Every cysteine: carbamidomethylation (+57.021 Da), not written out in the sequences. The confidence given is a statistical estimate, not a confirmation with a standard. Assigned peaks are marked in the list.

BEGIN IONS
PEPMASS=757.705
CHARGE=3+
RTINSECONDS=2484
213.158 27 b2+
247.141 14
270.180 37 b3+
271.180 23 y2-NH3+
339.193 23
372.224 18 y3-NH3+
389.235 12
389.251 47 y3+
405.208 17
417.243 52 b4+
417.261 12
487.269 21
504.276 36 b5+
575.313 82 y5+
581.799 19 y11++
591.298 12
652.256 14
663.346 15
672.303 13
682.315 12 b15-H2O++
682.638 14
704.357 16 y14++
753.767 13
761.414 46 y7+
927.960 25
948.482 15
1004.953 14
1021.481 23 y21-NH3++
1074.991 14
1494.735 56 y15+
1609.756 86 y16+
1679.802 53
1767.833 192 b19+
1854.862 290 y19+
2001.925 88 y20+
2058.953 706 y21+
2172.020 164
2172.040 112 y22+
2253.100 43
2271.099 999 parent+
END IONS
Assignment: VLGFSSADSSSASKGESVADTIR
How sure: 0.99
Lower-ranked matches: -
Modifications: none | Share of listed intensity explained: 85% | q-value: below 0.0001 | Observed mass: 2270.093 Da

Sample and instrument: enzyme=trypsin.